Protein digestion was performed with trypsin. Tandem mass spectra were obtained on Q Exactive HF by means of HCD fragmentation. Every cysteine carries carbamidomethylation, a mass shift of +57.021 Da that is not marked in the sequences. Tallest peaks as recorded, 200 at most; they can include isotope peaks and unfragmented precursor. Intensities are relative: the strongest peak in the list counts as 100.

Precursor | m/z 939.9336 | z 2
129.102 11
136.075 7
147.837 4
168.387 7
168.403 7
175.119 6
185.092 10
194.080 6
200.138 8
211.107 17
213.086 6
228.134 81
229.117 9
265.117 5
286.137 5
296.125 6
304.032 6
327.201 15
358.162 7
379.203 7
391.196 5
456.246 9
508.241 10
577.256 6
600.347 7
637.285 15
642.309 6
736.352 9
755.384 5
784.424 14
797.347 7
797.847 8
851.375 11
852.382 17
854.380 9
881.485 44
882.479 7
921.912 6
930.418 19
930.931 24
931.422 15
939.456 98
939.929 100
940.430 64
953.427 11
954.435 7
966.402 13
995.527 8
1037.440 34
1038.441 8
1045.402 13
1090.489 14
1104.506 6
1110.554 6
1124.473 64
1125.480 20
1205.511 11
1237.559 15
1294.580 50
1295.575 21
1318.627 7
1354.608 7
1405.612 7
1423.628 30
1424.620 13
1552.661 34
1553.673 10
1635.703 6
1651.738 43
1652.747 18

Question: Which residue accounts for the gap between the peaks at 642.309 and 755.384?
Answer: The distance between the peaks is 113.075, which fits the residue mass of leucine or isoleucine (L/I), 113.084.

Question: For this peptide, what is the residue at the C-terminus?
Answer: K (lysine).

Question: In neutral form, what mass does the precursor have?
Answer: 1877.853 Da, the result of (m/z minus 1.00728) times 2.

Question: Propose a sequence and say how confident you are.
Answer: VQVEEGLSADDVEETMK 0.99

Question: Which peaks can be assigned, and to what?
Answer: 379.203 = y3, 508.241 = y4, 637.285 = y5, 736.352 = y6, 851.375 = y7, 966.402 = y8, 1037.440 = y9, 1124.473 = y10, 1237.559 = y11, 1294.580 = y12, 1423.628 = y13, 1552.661 = y14, 1651.738 = y15, 228.134 = b2, 327.201 = b3, 456.246 = b4, 642.309 = b6, 755.384 = b7, 129.102 = y1-H2O, 1405.612 = y13-H2O, 211.107 = b2-NH3, 1354.608 = b13-NH3, 200.138 = a2, 930.931 = prec-H2O^2, 939.929 = prec^2, 229.117 = int. VE, 358.162 = int. VEE, 940.430 = prec^2 M+1, 1038.441 = y9 M+1, 1125.480 = y10 M+1, 1295.575 = y12 M+1, 1424.620 = y13 M+1, 1553.673 = y14 M+1, 1652.747 = y15 M+1

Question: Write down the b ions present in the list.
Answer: b2, b3, b4, b6 and b7.

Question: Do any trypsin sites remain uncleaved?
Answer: None present.

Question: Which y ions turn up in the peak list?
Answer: y3, y4, y5, y6, y7, y8, y9, y10, y11, y12, y13, y14 and y15.

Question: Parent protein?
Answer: DUF302 domain-containing protein (JAZ07_06000, A0A9E4KBI4, Candidatus Thiodiazotropha), residues 62 to 78.